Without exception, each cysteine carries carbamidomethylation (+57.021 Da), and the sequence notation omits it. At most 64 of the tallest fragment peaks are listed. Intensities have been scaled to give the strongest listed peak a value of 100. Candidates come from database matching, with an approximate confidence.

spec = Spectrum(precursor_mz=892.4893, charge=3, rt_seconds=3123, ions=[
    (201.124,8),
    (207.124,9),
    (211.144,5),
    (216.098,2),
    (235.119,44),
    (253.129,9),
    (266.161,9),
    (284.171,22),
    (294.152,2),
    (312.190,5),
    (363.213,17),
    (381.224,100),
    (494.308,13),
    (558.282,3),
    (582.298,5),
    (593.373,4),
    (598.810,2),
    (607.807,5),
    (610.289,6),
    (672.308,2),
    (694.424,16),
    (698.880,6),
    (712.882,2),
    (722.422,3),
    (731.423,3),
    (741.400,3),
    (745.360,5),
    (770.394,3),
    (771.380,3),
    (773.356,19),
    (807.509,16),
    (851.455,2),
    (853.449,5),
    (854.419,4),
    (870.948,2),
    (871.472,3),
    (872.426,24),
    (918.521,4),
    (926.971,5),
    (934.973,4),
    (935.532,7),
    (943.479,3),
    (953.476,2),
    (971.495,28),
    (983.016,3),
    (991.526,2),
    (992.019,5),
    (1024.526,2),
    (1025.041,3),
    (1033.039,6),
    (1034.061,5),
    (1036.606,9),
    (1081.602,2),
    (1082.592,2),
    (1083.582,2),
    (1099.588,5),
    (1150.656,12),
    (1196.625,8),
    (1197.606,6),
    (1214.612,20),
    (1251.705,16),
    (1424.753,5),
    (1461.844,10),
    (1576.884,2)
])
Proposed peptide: VTAGGSHYVVKDPLTNTQITVIPHK
Est. probability: 99%
Next best: none in contention
PTMs: none; Formula: C120H195N33O36; Calculated mass: 2674.4442 Da; Error: +0.7 ppm; Intensity explained: 83%; From protein: Uncharacterized protein (DPMN_037776, A0A9D4RML7); Location: 72-96; Neutral mass: 2674.446 Da
Assigned peaks: b(2)+ 201.124, internal PH-CO 207.124, internal PL 211.144, internal TN 216.098, internal PH 235.119, y(2)-H2O+ 266.161, y(2)+ 284.171, internal PLT 312.190, y(3)-H2O+ 363.213, y(3)+ 381.224, y(4)+ 494.308, a(7)+ 582.298, y(5)+ 593.373, b(12)-H2O++ 598.810, b(12)++ 607.807, b(7)+ 610.289, y(6)+ 694.424, b(14)++ 712.882, y(13)-H2O++ 722.422, y(13)++ 731.423, a(8)+ 745.360, b(8)+ 773.356, y(7)+ 807.509, b(9)-H2O+ 854.419, b(17)++ 870.948, b(9)+ 872.426, b(18)++ 934.973, b(10)-H2O+ 953.476, b(10)+ 971.495, b(19)-NH3++ 983.016, b(19)++ 991.526, b(20)-H2O++ 1033.039, y(9)+ 1036.606, b(11)+ 1099.588, y(10)+ 1150.656, b(12)+ 1214.612, y(11)+ 1251.705, b(14)+ 1424.753, y(13)+ 1461.844

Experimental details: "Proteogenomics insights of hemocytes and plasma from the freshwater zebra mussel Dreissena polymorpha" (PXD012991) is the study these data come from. The sample derives from Dreissena polymorpha. The proteins underwent trypsin digestion. Acquisition was done on Q Exactive.